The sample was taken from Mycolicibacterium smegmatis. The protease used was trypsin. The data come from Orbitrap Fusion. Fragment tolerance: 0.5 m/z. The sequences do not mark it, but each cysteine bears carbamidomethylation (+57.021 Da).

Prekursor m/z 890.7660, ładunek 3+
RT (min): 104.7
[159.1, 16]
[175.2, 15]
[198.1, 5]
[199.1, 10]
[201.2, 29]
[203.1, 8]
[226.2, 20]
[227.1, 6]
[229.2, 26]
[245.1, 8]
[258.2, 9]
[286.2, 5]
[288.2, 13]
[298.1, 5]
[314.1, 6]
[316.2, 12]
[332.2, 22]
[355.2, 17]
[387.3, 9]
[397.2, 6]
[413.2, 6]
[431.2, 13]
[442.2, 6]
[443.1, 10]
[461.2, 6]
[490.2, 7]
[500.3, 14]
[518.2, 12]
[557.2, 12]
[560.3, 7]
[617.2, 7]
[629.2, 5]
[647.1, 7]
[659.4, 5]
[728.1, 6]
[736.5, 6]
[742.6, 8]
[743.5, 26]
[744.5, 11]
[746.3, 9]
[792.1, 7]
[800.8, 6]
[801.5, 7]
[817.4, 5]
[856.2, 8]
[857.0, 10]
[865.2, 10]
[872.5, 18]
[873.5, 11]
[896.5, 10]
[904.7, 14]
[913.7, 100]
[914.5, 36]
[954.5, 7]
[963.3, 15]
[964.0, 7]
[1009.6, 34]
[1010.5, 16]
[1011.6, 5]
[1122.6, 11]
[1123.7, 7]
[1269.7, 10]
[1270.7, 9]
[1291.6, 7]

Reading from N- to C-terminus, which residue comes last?
R, arginine.

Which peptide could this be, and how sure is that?
VESDEWVPQESDFLHEGWLVLR
Estimated probability: 99%
Also possible: none found

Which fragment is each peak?
y1 (175.2) | y2 (288.2) | y3 (387.3) | y4 (500.3) | y6 (743.5) | y7 (872.5) | y8 (1009.6) | y9 (1122.6) | y10 (1269.7) | y12^2 (736.5) | y14^2 (865.2) | y15^2 (913.7) | y16^2 (963.3) | b2 (229.2) | b3 (316.2) | b4 (431.2) | b5 (560.3) | b6 (746.3) | y13-H2O^2 (792.1) | y15-H2O^2 (904.7) | b3-H2O (298.1) | b4-H2O (413.2) | a2 (201.2) | a7 (817.4) | imm(W) (159.1) | y6+i (744.5) | y7+i (873.5) | y8+i (1010.5) | y9+i (1123.7) | y10+i (1270.7)

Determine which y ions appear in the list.
y1, y2, y3, y4, y6, y7, y8, y9, y10, y12, y14, y15 and y16.

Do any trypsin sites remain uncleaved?
Count: 0.